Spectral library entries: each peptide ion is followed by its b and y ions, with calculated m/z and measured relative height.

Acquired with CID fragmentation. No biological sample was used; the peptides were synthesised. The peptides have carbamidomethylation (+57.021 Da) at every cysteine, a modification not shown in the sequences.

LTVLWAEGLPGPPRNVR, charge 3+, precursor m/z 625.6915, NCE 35
<p m="175.12" h="1"/> <y1> / <p m="194.62" h="1"/> <y3++> / <p m="215.14" h="2"/> <b2> / <p m="274.19" h="1"/> <y2> / <p m="314.21" h="5"/> <b3> / <p m="321.20" h="1"/> <y5++> / <p m="369.72" h="4"/> <y6++> / <p m="388.23" h="1"/> <y3> /
<p m="398.23" h="1"/> <y7++> / <p m="427.29" h="9"/> <b4> / <p m="446.76" h="50"/> <y8++> / <p m="503.30" h="10"/> <y9++> / <p m="531.81" h="39"/> <y10++> / <p m="544.33" h="2"/> <y4> / <p m="596.33" h="37"/> <y11++> / <p m="631.85" h="14"/> <y12++> /
<p m="641.38" h="1"/> <y5> / <p m="684.41" h="5"/> <b6> / <p m="724.89" h="100"/> <y13++> / <p m="738.44" h="1"/> <y6> / <p m="744.42" h="1"/> <b14++> / <p m="781.43" h="42"/> <y14++> / <p m="795.46" h="6"/> <y7> / <p m="801.44" h="1"/> <b15++> /
<p m="813.45" h="6"/> <b7> / <p m="830.97" h="32"/> <y15++> / <p m="850.98" h="1"/> <b16++> / <p m="870.47" h="2"/> <b8> / <p m="881.49" h="5"/> <y16++> / <p m="892.51" h="1"/> <y8> / <p m="983.56" h="8"/> <b9> / <p m="1005.60" h="1"/> <y9> /
<p m="1062.62" h="1"/> <y10> / <p m="1080.61" h="1"/> <b10> / <p m="1137.63" h="1"/> <b11>

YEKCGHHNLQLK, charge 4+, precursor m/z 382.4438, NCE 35
<p m="147.11" h="15"/> <y1> / <p m="194.63" h="3"/> <y3++> / <p m="211.11" h="4"/> <b3++> / <p m="251.17" h="13"/> <y4++> / <p m="251.49" h="13"/> <y6+++> / <p m="259.11" h="2"/> <b6+++> / <p m="260.20" h="17"/> <y2> / <p m="293.11" h="18"/> <b2> /
<p m="297.17" h="7"/> <y7+++> / <p m="304.80" h="14"/> <b7+++> / <p m="308.19" h="11"/> <y5++> / <p m="316.18" h="5"/> <y8+++> / <p m="319.63" h="4"/> <b5++> / <p m="342.81" h="24"/> <b8+++> / <p m="369.52" h="28"/> <y9+++> / <p m="376.72" h="100"/> <y6++> /
<p m="388.16" h="15"/> <b6++> / <p m="388.26" h="15"/> <y3> / <p m="412.22" h="52"/> <y10+++> / <p m="423.19" h="25"/> <b10+++> / <p m="445.25" h="18"/> <y7++> / <p m="455.23" h="68"/> <y11+++> / <p m="456.69" h="28"/> <b7++> / <p m="460.89" h="13"/> <b11+++> /
<p m="473.76" h="16"/> <y8++> / <p m="501.34" h="12"/> <y4> / <p m="513.71" h="45"/> <b8++> / <p m="553.78" h="12"/> <y9++> / <p m="570.26" h="25"/> <b9++> / <p m="581.24" h="1"/> <b4> / <p m="615.38" h="7"/> <y5> / <p m="634.29" h="17"/> <b10++> /
<p m="638.26" h="2"/> <b5> / <p m="752.44" h="2"/> <y6> / <p m="775.32" h="2"/> <b6> / <p m="889.50" h="1"/> <y7>

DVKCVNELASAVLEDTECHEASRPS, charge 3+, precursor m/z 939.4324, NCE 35
<p m="343.20" h="2"/> <b3> / <p m="359.20" h="2"/> <y3> / <p m="392.19" h="2"/> <y7++> / <p m="423.19" h="1"/> <b7++> / <p m="446.24" h="6"/> <y4> / <p m="472.21" h="5"/> <y8++> / <p m="503.23" h="8"/> <b4> / <p m="515.26" h="2"/> <b9++> /
<p m="517.27" h="11"/> <y5> / <p m="536.73" h="3"/> <y9++> / <p m="558.77" h="1"/> <b10++> / <p m="587.25" h="11"/> <y10++> / <p m="594.29" h="2"/> <b11++> / <p m="602.30" h="5"/> <b5> / <p m="644.76" h="7"/> <y11++> / <p m="646.32" h="12"/> <y6> /
<p m="700.37" h="4"/> <b13++> / <p m="709.29" h="4"/> <y12++> / <p m="716.34" h="5"/> <b6> / <p m="764.89" h="3"/> <b14++> / <p m="783.37" h="13"/> <y7> / <p m="815.36" h="13"/> <y14++> / <p m="822.40" h="8"/> <b15++> / <p m="845.38" h="7"/> <b7> /
<p m="850.88" h="9"/> <y15++> / <p m="894.40" h="26"/> <y16++> / <p m="929.92" h="21"/> <y17++> / <p m="943.41" h="6"/> <y8> / <p m="958.47" h="3"/> <b8> / <p m="986.46" h="23"/> <y18++> / <p m="1017.46" h="2"/> <b18++> / <p m="1029.50" h="6"/> <b9> /
<p m="1050.98" h="9"/> <y19++> / <p m="1072.45" h="10"/> <y9> / <p m="1085.99" h="3"/> <b19++> / <p m="1108.00" h="50"/> <y20++> / <p m="1116.54" h="3"/> <b10> / <p m="1150.51" h="10"/> <b20++> / <p m="1157.53" h="44"/> <y21++> / <p m="1173.50" h="11"/> <y10> /
<p m="1186.03" h="5"/> <b21++> / <p m="1187.57" h="5"/> <b11> / <p m="1229.55" h="11"/> <b22++> / <p m="1237.55" h="100"/> <y22++> / <p m="1286.64" h="5"/> <b12> / <p m="1288.52" h="13"/> <y11> / <p m="1301.60" h="8"/> <y23++> / <p m="1399.72" h="5"/> <b13> /
<p m="1417.56" h="14"/> <y12> / <p m="1528.77" h="1"/> <b14> / <p m="1530.65" h="11"/> <y13> / <p m="1629.72" h="3"/> <y14> / <p m="1643.79" h="3"/> <b15> / <p m="1700.75" h="2"/> <y15> / <p m="1744.84" h="1"/> <b16> / <p m="1787.79" h="2"/> <y16> /
<p m="1858.82" h="1"/> <y17> / <p m="1873.88" h="1"/> <b17> / <p m="1971.91" h="1"/> <y18>

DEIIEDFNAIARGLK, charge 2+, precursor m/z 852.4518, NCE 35
<p m="245.08" h="10"/> <b2> / <p m="260.20" h="1"/> <y2> / <p m="317.22" h="5"/> <y3> / <p m="358.16" h="39"/> <b3> / <p m="364.74" h="1"/> <y7++> / <p m="421.76" h="1"/> <y8++> / <p m="471.24" h="18"/> <b4> / <p m="473.32" h="13"/> <y4> /
<p m="495.30" h="8"/> <y9++> / <p m="544.36" h="36"/> <y5> / <p m="552.81" h="10"/> <y10++> / <p m="600.29" h="10"/> <b5> / <p m="617.33" h="18"/> <y11++> / <p m="657.44" h="27"/> <y6> / <p m="673.88" h="47"/> <y12++> / <p m="694.35" h="2"/> <b12++> /
<p m="715.31" h="9"/> <b6> / <p m="722.86" h="5"/> <b13++> / <p m="728.48" h="24"/> <y7> / <p m="730.42" h="78"/> <y13++> / <p m="779.40" h="2"/> <b14++> / <p m="794.94" h="93"/> <y14++> / <p m="842.52" h="17"/> <y8> / <p m="862.38" h="5"/> <b7> /
<p m="976.43" h="7"/> <b8> / <p m="989.59" h="100"/> <y9> / <p m="1047.46" h="20"/> <b9> / <p m="1104.62" h="72"/> <y10> / <p m="1160.55" h="4"/> <b10> / <p m="1231.58" h="2"/> <b11> / <p m="1233.66" h="83"/> <y11> / <p m="1346.74" h="32"/> <y12> /
<p m="1387.69" h="13"/> <b12> / <p m="1444.71" h="9"/> <b13> / <p m="1459.83" h="2"/> <y13> / <p m="1557.79" h="24"/> <b14>